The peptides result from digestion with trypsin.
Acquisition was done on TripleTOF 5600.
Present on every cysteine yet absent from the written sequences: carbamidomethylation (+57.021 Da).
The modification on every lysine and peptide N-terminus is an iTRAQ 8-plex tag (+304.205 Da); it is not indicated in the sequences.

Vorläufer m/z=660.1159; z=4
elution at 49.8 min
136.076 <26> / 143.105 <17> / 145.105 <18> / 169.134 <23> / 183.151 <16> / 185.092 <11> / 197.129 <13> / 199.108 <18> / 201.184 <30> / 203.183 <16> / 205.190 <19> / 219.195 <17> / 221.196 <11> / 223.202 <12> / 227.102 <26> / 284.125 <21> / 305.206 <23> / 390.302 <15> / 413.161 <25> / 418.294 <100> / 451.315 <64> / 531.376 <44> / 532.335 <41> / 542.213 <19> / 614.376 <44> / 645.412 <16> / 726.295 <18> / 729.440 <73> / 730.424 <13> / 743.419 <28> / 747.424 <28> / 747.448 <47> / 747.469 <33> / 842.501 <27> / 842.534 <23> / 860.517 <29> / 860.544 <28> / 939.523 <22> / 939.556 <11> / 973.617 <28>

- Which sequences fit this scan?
  LLESLLPSPEGEEPVEYK
Confidence in the match: almost certain
Alternative assignments: none in contention

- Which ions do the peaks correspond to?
  136.076 (immonium Y); 185.092 (int PS); 199.108 (int PE-CO); 227.102 (int PE); 284.125 (int PEG); 390.302 (a(1)); 413.161 (int PEGE); 418.294 (b(1)); 451.315 (y(1)); 531.376 (b(2)); 614.376 (y(2)); 729.440 (b(4)-H2O); 743.419 (y(3)); 747.448 (b(4)); 973.617 (b(6))

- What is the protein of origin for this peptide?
  Integrin subunit alpha 5 (SLC45A1, A0ABI7ZWH9), residues 173 to 190.

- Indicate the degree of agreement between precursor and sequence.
  Taking 660.1175 as the calculated m/z, the error equals -2.5 ppm.

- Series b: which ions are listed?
  b1, b2, b4 and b6.